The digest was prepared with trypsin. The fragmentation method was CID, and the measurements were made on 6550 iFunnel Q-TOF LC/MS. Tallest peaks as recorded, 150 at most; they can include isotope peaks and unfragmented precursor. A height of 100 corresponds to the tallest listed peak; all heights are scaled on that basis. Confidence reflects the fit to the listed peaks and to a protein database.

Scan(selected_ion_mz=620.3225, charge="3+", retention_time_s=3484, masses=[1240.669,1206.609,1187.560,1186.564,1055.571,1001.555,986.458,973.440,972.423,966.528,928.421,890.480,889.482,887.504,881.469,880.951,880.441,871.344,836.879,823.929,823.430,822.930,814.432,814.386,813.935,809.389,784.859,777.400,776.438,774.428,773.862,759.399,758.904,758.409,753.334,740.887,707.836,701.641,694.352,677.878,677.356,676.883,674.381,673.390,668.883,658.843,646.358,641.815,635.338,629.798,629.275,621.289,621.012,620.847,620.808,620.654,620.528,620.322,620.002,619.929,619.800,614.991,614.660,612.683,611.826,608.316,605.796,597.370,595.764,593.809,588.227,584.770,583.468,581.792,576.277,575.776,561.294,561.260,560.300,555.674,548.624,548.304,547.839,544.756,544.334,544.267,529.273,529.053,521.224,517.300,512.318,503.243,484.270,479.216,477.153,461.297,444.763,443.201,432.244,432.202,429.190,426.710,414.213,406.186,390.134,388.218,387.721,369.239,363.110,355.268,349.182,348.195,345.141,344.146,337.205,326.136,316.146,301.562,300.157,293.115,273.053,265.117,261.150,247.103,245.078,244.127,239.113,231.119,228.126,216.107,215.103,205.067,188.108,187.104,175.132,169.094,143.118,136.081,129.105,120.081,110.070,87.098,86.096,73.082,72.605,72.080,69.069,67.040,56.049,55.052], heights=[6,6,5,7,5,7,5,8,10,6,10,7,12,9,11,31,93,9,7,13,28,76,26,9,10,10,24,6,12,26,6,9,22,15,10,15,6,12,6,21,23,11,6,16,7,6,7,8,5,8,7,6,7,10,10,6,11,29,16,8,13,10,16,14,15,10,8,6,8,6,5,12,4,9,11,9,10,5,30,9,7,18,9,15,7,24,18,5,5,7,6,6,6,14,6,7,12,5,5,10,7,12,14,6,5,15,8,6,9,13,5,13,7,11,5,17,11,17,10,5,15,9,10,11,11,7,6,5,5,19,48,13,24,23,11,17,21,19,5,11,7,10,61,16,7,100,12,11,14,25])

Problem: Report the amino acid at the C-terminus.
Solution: Lysine (K).

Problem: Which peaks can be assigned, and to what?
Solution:
y2	261.15
y5	560.30
y6	673.39
y7	774.43
y7++	387.72
y8	887.50
y9	1001.56
y12++	676.88
y13++	758.41
y14++	822.93
y15++	880.44
b2	215.10
b3	344.15
b8	972.42
b10	1186.56
y2-NH3	244.13
y10-NH3++	561.29
y11-NH3++	611.83
y14-H2O++	813.94
y14-NH3++	814.43
b3-H2O	326.14
b11-NH3++	641.82
a2	187.10
a3	316.15
precursor+++	620.32
int(TH)	239.11
int(DE)	245.08
int(DEYI)	521.22
imm. V	72.08
imm. L/I	86.10
imm. H	110.07
imm. L/I iso1	87.10
precursor+++ iso1	620.65
y14++ iso1	823.43
y14++ iso2	823.93
y15++ iso1	880.95
b10 iso1	1187.56

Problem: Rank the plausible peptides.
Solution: VDEYITHNLTLGEINK
Confidence in the match: firm, 99%
Also possible: -

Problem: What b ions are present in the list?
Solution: b2, b3, b8 and b10.